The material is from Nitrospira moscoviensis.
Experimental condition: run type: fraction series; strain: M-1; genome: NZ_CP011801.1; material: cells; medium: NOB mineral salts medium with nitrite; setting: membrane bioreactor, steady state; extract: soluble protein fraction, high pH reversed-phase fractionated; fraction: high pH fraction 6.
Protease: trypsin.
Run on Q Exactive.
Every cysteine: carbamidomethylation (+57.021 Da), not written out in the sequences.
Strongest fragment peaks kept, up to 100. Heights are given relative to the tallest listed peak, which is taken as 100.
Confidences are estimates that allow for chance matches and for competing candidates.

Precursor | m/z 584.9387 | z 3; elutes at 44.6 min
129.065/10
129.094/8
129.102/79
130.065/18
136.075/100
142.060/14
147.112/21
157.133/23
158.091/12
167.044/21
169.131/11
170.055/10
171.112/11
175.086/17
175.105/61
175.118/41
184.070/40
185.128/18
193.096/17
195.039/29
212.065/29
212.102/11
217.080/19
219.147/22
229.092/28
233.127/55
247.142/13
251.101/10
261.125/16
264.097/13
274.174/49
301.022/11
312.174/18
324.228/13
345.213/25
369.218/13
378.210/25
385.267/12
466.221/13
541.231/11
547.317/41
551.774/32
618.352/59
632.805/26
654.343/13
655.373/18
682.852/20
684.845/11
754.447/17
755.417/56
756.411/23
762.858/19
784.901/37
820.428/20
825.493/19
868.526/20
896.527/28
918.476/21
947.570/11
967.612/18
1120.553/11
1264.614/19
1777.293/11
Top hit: NNPYSGW(+15.99)YHAATTVR, 90%
Modifications: oxidation on W7 | Elemental formula: C78H109N23O24 | Precursor error: -4.2 ppm | Backbone bonds with an ion: 8 of 14 | From protein: Uncharacterized protein (NITMOv2_4476, A0A0K2GIT2) | Observed mass: 1751.794 Da | Order taken from the database: P3-Y4, S5-G6, A11-V14
Peak annotations:
136.075	immonium Y
158.091	y1-17
175.118	y1
212.065	b2-17
229.092	b2
378.210	y7(2+)
547.317	y5
551.774	y9-18(2+)
618.352	y6
632.805	y11(2+)
755.417	y7
762.858	y13(2+)
918.476	y8
1120.553	y9
1264.614	y11